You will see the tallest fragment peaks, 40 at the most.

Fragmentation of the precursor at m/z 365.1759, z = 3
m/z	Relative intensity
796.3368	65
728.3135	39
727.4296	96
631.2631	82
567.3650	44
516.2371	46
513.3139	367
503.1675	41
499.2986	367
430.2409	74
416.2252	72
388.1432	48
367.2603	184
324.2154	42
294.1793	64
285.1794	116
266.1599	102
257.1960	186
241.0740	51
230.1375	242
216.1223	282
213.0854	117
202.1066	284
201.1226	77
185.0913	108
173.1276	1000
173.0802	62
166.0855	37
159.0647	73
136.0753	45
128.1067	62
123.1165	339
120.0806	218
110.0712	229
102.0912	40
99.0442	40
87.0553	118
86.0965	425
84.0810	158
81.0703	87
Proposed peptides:
1) SLPDFCHKF 0.99
Modified residues: none
Elemental formula: C51H72N12O13S
Calculated mass: 1092.5063 Da
Share of listed intensity explained: 45%
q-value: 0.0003
Protein: 7-dehydrocholesterol reductase (DHCR7, Q9UBM7)
Organism: Homo sapiens
Assigned peaks: 173.1276 = a2+; 86.0965 = imm. L/I; 216.1223 = y3++; 110.0712 = imm. H; 120.0806 = imm. F; 84.0810 = imm. K-NH3; 201.1226 = b2+; 796.3368 = y6+; 294.1793 = y2+; 388.1432 = internal FCH; 516.2371 = y4-H2O+; 503.1675 = internal DFCH; 728.3135 = internal PDFCHK; 166.0855 = y1+

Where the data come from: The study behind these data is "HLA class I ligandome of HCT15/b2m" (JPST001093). Sample organism: Homo sapiens. Immunopeptidomics study profiling the HLA class I ligandome (peptides presented by HLA class I) of the colorectal cancer cell line HCT15 carrying beta-2-microglobulin (HCT15/b2m). HLA class I complexes were immunoprecipitated with the W6/32 antibody and the eluted peptides analysed by LC-MS/MS; a single run is deposited. Peptides analyzed as is, no protease digest. Note that the instrument was Q Exactive.